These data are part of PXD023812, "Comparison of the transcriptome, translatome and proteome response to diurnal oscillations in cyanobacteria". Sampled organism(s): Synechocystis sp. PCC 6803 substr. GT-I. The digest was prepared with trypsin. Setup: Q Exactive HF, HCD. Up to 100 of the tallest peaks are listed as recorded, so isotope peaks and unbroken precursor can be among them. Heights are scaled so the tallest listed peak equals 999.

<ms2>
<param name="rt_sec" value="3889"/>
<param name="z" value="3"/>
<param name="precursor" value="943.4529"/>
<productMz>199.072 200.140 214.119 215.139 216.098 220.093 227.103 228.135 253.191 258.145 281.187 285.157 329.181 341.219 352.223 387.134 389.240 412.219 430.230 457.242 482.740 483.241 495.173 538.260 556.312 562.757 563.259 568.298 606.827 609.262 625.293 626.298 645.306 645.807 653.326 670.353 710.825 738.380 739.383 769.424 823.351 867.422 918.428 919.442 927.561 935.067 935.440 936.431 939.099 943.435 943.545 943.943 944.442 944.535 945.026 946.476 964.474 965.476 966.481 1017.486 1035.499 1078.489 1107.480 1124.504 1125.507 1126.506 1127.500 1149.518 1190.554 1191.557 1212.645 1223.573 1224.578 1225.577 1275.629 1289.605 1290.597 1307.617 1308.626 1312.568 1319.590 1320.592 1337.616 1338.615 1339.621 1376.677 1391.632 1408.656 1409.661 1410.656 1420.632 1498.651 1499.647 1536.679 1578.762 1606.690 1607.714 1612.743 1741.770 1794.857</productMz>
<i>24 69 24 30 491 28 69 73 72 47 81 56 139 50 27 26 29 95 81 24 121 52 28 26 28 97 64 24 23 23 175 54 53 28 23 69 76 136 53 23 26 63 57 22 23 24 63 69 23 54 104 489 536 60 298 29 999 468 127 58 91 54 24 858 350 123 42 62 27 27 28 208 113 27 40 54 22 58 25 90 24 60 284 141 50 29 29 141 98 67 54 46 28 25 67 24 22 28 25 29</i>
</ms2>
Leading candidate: SQLTYDDIVNTGLANVC[Carbamidomethyl]PEISS[Formyl]FTR (toss-up, 50%); else SQLTYDDIVNTGLANVC[Carbamidomethyl]PEISSFT[Formyl]R (long shot, 35%)
Source protein: Photosystem II extrinsic protein O (psbO, P10549)
Residues: 32-56
Protein's organism: Synechocystis sp.
Ion assignments for the leading candidate: 538.260 y4, 625.293 y5, 738.380 y6, 867.422 y7, 964.474 y8, 482.740 y8++, 1124.504 y9, 562.757 y9++, 1223.573 y10, 1337.616 y11, 1408.656 y12, 1578.762 y14, 216.098 b2, 329.181 b3, 430.230 b4, 823.351 b7, 936.431 b8, 1035.499 b9, 1307.617 b12, 1107.480 y9-NH3, 1320.592 y11-NH3, 1391.632 y12-NH3, 1191.557 y21-NH3++, 199.072 b2-NH3, 412.219 b4-H2O, 918.428 b8-H2O, 1017.486 b9-H2O, 1289.605 b12-H2O, 214.119 internal-VN, 215.139 internal-LT, 227.103 internal-PE, 285.157 internal-ANV, 387.134 internal-C[Carbamidomethyl]PE, 495.173 internal-TYDD, 483.241 y8++ 13C, 563.259 y9++ 13C, 626.298 y5 13C, 739.383 y6 13C, 965.476 y8 13C, 966.481 y8 13C2, 1125.507 y9 13C, 1126.506 y9 13C2, 1127.500 y9 13C3, 1224.578 y10 13C, 1225.577 y10 13C2, 1308.626 b12 13C, 1338.615 y11 13C, 1339.621 y11 13C2, 1409.661 y12 13C, 1410.656 y12 13C2